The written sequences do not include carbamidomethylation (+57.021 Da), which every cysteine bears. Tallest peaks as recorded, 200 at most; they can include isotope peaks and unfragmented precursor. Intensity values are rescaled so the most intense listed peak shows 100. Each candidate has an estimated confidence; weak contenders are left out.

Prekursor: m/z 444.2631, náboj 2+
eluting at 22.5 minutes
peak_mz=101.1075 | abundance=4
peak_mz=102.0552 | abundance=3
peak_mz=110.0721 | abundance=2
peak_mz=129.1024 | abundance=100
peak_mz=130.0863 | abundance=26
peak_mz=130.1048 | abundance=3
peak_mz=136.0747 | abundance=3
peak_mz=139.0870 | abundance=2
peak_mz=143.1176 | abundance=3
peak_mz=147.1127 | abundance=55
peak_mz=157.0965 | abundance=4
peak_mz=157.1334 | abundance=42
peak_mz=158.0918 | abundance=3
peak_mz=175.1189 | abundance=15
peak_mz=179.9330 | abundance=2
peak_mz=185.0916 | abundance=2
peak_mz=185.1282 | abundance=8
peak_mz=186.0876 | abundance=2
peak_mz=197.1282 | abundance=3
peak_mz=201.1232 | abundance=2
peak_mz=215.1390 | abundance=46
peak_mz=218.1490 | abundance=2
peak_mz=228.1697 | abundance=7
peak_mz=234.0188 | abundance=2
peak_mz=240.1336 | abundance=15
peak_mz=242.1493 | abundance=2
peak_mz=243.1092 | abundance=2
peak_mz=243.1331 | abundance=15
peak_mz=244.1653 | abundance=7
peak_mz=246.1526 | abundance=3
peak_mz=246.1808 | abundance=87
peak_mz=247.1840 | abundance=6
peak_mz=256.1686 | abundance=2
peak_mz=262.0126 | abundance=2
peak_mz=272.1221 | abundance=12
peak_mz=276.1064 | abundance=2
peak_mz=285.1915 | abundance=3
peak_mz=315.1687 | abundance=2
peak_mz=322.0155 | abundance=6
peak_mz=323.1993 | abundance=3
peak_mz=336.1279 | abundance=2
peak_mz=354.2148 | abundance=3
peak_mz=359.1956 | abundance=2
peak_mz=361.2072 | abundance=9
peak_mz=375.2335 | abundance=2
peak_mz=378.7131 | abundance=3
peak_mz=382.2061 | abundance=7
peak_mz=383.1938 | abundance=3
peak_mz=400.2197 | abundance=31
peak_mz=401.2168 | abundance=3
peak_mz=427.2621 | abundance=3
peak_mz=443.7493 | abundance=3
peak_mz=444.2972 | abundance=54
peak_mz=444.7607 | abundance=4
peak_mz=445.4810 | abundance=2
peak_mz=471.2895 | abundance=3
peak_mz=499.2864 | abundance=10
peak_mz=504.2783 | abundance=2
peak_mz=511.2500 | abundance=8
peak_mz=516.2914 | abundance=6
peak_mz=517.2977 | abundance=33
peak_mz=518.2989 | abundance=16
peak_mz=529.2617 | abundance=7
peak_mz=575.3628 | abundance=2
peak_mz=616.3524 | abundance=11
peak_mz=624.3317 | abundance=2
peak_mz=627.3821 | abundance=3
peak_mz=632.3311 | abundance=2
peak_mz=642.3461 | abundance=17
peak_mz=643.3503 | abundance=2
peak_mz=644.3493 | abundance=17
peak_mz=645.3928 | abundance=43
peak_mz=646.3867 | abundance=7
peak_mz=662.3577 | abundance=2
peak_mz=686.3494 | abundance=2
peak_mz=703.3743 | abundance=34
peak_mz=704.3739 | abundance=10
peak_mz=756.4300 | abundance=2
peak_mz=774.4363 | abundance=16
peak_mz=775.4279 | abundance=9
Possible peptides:
* LEKGVDVK	99%
Chemical formula: C39H70N10O13 | Calculated mass: 886.5124 Da | Error: -0.8 ppm | Share of listed intensity explained: 62% | Bond coverage: 6 of 7 | Organism: Homo sapiens | Measured neutral mass: 886.512 Da | Residues the ladder does not order: G4-V5
Labelled peaks:
147.1127,y1
246.1808,y2
361.2072,y3
517.2977,y5
645.3928,y6
323.1993,y6 2+
774.4363,y7
243.1331,b2
642.3461,b6
129.1024,y1-H2O
130.0863,y1-NH3
228.1697,y2-H2O
499.2864,y5-H2O
627.3821,y6-H2O
756.4300,y7-H2O
378.7131,y7-H2O 2+
624.3317,b6-H2O
215.1390,a2
157.0965,int GV
272.1221,int GVD
285.1915,int KGV
315.1687,int EKG
400.2197,int KGVD
101.1075,imm(K)
102.0552,imm(E)
130.1048,y1-H2O 13C
247.1840,y2 13C
518.2989,y5 13C
643.3503,b6 13C

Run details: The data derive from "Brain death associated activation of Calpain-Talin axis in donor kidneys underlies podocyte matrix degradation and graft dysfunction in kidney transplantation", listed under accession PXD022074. In terms of species, the sample is from Homo sapiens. Conditions of this sample: run type: fraction series; material: kidney cortex biopsy, pooled; fraction: gel slice 18. Enzyme: trypsin. Note that the instrument was Q Exactive HF.